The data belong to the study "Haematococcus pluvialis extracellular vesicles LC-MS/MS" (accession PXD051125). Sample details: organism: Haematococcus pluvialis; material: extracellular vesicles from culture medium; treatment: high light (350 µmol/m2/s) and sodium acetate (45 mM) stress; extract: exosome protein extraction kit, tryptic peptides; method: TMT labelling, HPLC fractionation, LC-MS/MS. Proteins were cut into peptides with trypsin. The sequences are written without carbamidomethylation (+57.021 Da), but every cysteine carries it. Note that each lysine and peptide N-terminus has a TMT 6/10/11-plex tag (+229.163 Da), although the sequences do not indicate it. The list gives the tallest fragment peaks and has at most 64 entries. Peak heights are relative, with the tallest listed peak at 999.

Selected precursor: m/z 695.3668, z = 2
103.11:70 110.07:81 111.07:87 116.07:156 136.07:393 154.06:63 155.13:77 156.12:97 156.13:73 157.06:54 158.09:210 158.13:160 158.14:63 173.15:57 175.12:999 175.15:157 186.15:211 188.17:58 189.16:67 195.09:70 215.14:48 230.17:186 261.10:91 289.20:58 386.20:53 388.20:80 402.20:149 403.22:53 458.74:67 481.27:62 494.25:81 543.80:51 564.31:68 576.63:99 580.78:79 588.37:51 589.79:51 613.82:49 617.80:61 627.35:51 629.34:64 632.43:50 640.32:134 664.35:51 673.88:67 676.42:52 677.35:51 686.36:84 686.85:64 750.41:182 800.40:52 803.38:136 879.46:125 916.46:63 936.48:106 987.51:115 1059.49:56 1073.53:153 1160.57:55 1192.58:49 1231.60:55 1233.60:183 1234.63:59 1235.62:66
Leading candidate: SHGEYIAVER
How sure: confident
Modified residues: only the fixed ones; Monoisotopic mass: 1388.7251 Da; Precursor error: -4.4 ppm; Explained intensity: 53%; Bond coverage: 9 of 9; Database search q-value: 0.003; Protein match: AMP-binding domain-containing protein (HaLaN_10898, A0A699Z7F5); Residues: 117-126; Precursor neutral mass: 1388.719 Da; Specificity: one end was not made by the enzyme; Order taken from the database: none
Fragment matches: {"110.07": "H immonium", "136.07": "Y immonium", "158.09": "y1-NH3", "175.12": "y1", "195.09": "int. HG", "230.17": "cleaved tag", "289.20": "a1", "386.20": "y3-NH3", "402.20": "b5(2+)", "403.22": "y3", "458.74": "b6(2+)", "494.25": "b7(2+)", "543.80": "b8(2+)", "640.32": "b4", "686.36": "p-H2O(2+)", "686.85": "p-NH3(2+)", "750.41": "y6", "803.38": "b5", "879.46": "y7", "916.46": "b6", "936.48": "y8", "987.51": "b7", "1073.53": "y9"}